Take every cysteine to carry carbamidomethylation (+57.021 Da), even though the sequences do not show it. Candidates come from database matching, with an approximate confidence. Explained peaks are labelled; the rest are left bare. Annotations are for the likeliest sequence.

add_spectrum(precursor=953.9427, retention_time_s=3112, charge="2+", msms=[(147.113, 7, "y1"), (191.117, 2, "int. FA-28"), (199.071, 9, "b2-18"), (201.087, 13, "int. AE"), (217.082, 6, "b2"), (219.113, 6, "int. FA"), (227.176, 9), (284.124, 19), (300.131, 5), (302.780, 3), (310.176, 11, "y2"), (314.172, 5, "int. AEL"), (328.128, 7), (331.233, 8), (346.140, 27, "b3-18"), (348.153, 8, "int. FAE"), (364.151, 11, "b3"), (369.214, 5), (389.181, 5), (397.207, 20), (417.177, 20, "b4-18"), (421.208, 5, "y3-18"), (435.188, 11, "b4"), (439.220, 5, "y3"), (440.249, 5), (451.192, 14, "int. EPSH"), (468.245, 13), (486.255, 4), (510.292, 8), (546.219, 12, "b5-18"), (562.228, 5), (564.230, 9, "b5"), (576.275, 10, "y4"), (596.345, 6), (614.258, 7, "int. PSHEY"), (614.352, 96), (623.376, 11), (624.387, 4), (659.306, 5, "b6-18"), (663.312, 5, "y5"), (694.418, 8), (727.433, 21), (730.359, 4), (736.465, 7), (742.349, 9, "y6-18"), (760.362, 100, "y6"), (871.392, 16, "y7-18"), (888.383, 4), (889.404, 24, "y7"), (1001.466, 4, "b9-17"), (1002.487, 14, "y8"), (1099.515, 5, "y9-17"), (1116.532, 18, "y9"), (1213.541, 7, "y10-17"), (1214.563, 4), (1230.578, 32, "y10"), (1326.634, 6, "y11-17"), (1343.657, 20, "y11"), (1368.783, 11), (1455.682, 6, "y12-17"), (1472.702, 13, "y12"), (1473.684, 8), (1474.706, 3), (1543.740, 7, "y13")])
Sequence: ESFAELNNLEPSHEYK
How sure: very high, 99%
Next best: none found
Chemical formula: C84H123N21O30
Theoretical neutral mass: 1905.8745 Da
Error: -1.9 ppm
Intensity explained: 62%
Cleavages seen: 14 of 15
Taxon: Drosophila melanogaster

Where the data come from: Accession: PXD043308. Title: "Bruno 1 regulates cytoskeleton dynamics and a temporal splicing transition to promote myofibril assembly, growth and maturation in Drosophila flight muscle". The biological source of the sample is Drosophila melanogaster. Sample conditions: material: flight muscle. The protease used was trypsin. Instrument: Q Exactive HF (fragmentation by HCD).